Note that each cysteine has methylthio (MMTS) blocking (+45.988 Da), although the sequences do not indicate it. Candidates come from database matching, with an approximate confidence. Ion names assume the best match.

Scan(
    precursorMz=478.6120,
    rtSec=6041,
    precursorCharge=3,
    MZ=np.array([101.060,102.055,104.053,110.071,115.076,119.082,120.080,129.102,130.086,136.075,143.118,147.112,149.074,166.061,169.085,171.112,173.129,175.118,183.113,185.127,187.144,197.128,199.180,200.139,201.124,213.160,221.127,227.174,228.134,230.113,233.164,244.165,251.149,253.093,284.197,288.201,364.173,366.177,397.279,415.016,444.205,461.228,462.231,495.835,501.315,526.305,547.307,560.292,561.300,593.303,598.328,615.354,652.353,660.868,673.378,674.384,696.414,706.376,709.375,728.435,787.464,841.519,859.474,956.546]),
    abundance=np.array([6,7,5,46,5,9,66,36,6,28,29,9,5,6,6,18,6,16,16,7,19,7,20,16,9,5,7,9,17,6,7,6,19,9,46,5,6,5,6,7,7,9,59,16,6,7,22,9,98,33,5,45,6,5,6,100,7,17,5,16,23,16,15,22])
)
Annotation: 110.071 immonium H, 615.354 y5, 129.102 y1-18, 593.303 b5, 956.546 y8, 547.307 y9^2+, 228.134 b2, 706.376 b6, 728.435 y6, 200.139 a2, 841.519 y7, 147.112 y1, 501.315 y4, 130.086 y1-17, 652.353 y11-17^2+, 244.165 y2, 366.177 internal IHD, 660.868 y11^2+, 598.328 y5-17
ID: INIHDILNTRPK
Certainty: confident
Other possibilities: none close
Modifications: none; Mass error: -0.6 ppm; Intensity explained: 30%; Cleavages seen: 10 of 11; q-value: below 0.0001; From protein: RNA polymerase II assembly factor RTP1 (RTP1, Q12751); Location: 9-20; Order not fixed by the main ion series: T9-R10

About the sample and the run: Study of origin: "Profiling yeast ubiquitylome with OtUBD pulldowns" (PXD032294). Species of origin: Saccharomyces cerevisiae. Experimental condition: material: whole cell lysate, affinity pulldown eluate; medium: YPD; time: mid-exponential phase. Cleavage enzyme: trypsin. MS/MS acquired on Q Exactive.